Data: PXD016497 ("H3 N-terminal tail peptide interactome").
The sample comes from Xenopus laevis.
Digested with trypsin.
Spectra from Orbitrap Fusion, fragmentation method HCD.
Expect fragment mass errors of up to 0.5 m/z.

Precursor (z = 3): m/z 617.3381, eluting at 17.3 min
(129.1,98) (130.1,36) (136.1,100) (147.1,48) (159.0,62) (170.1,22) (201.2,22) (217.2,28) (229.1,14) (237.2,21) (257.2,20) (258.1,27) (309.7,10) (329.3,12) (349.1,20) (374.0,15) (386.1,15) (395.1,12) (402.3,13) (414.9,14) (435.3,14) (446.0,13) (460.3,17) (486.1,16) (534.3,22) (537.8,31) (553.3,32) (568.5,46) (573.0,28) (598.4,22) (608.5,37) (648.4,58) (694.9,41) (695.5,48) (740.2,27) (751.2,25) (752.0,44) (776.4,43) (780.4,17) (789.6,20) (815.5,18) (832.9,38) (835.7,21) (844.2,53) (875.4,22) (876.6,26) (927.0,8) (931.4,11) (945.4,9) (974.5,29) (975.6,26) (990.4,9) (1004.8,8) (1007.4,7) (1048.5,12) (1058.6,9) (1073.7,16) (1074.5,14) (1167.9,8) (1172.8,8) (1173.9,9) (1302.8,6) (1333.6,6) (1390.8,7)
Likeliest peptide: YGQISEVVVVKDRETK, secure
PTMs: none; Monoisotopic mass: 1848.9945 Da; Intensity explained: 38%; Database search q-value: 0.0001; Precursor neutral mass: 1848.992 Da
Matched peaks: 136.1 -> imm(Y) | 129.1 -> y1-H2O | 648.4 -> y5 | 844.2 -> y15++ | 147.1 -> y1 | 776.4 -> y6 | 694.9 -> y12++ | 537.8 -> b10++ or y9++ | 974.5 -> y8 | 876.6 -> b8 | 875.4 -> y7 | 349.1 -> b3 | 815.5 -> y14++ | 1073.7 -> y9 | 1172.8 -> y10